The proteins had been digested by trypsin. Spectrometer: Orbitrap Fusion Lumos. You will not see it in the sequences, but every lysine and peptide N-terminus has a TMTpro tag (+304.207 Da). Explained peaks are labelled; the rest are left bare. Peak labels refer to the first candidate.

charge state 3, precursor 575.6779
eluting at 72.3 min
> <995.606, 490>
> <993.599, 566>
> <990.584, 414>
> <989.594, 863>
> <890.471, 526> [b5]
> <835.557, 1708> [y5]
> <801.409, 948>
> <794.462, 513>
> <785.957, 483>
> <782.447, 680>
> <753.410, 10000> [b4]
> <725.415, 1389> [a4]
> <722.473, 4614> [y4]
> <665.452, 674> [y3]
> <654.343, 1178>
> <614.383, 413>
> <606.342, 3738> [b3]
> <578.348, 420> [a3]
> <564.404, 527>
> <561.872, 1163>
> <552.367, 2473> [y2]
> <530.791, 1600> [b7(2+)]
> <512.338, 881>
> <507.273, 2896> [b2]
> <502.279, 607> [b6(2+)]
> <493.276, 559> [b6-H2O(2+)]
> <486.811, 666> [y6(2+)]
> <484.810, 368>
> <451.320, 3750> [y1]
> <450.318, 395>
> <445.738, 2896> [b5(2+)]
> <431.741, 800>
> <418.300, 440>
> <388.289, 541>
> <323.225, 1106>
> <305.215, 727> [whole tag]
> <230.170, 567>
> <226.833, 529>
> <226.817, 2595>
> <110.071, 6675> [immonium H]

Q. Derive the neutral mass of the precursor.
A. 1724.012 Da, the result of (m/z minus 1.00728) times 3.

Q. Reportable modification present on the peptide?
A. None.

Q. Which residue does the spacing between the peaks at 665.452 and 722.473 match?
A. The gap is 57.021, which matches glycine (G), residue mass 57.021.

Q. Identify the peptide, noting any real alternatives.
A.
1. SDVFHLGLTK - very strong, 99%

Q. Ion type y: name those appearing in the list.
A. y1, y2, y3, y4, y5 and y6.